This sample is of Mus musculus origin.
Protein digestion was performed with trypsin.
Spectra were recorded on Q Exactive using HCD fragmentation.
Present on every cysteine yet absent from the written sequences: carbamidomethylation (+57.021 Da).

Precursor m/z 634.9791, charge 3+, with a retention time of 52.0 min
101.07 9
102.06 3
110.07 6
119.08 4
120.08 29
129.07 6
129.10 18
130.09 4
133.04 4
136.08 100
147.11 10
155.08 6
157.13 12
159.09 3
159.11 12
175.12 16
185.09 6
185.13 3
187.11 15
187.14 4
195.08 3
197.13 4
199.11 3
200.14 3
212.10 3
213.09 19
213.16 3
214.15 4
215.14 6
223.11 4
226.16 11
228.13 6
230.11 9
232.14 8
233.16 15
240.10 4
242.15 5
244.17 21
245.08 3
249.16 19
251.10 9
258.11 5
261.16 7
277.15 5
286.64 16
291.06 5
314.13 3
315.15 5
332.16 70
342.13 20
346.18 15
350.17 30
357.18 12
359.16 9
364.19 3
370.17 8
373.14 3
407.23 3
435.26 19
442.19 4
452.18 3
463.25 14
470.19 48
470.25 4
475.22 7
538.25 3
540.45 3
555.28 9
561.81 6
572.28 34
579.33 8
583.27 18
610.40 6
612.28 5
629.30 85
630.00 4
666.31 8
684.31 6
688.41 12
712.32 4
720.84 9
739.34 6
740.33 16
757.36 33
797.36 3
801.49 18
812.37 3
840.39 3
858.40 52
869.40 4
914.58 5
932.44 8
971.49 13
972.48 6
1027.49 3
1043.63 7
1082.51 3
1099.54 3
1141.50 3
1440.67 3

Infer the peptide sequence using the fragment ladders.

Since the precursor at m/z 634.9791 has charge 3+, its neutral mass is 1901.915 Da.

The y ions, taken from the C-terminus, build up from water plus a proton (19.018):
y1 175.12: +156.10 = R
y2 232.14: +57.02 = G
y3 346.18: +114.04 = N
y4 475.22: +129.04 = E
y5 572.28: +97.06 = P
y6 629.30: +57.02 = G
y7 757.36: +128.06 = Q
y8 858.40: +101.04 = T
y9 971.49: +113.09 = L/I
y10 1099.54: +128.05 = Q
y? 1440.67: +341.13 = a gap of unknown composition
What is left from the last y ion to MH+: 462.25 = a gap of unknown composition

The b series is read from the N-terminus and starts from a proton (1.007):
b2 187.11: +186.10 = a gap consistent with S + V
b3 350.17: +163.06 = Y
b4 463.25: +113.08 = L/I
b? 932.44: +469.19 = a gap of unknown composition

From these steps alone: [gap 186.10]YL[gap 341.13]QLTQGPENGR. Mass does not tell L from I, so L stands for either.

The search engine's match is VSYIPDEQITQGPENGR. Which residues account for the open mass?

VS weighs 186.100, for the gap of 186.10.
PDE weighs 341.122, for the gap of 341.13.
Calculated mass 1901.912 Da; observed 1901.915 Da.

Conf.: confident, 99%
Labelled peaks:
* 136.08 = immonium Y
* 629.30 = y6
* 332.16 = b3-18
* 858.40 = y8
* 470.19 = internal PDEQ
* 572.28 = y5
* 757.36 = y7
* 350.17 = b3
* 342.13 = internal PDE
* 249.16 = internal YI-28
* 435.26 = a4
* 213.09 = internal PD
* 583.27 = internal PDEQI
* 740.33 = y7-17
* 286.64 = y5^2
* 175.12 = y1
* 346.18 = y3
* 187.11 = b2
* 463.25 = b4
* 971.49 = y9
* 159.11 = a2
* 101.07 = immonium Q
* 230.11 = internal TQ
* 251.10 = internal SY
* 720.84 = y13^2
* 232.14 = y2
* 370.17 = y7-18^2
* 932.44 = b8
* 475.22 = y4
* 739.34 = y7-18
* 155.08 = internal GP
* 684.31 = internal PDEQIT
* 215.14 = internal IT
* 185.09 = internal PD-28
* 242.15 = internal QI
* 612.28 = y6-17
* 315.15 = y6^2
* 258.11 = internal EQ
* 277.15 = internal YI
* 712.32 = y13-17^2
* 197.13 = internal IT-18
* 214.15 = internal QI-28
* 240.10 = internal EQ-18
* 223.11 = internal SY-28
* 187.14 = internal IT-28
* 840.39 = y8-18
* 1099.54 = y10
* 212.10 = internal TQ-18
* 102.06 = immonium E
* 364.19 = internal SYI
* 1440.67 = y13
* 1082.51 = y10-17
* 373.14 = internal DEQ
* 245.08 = internal DE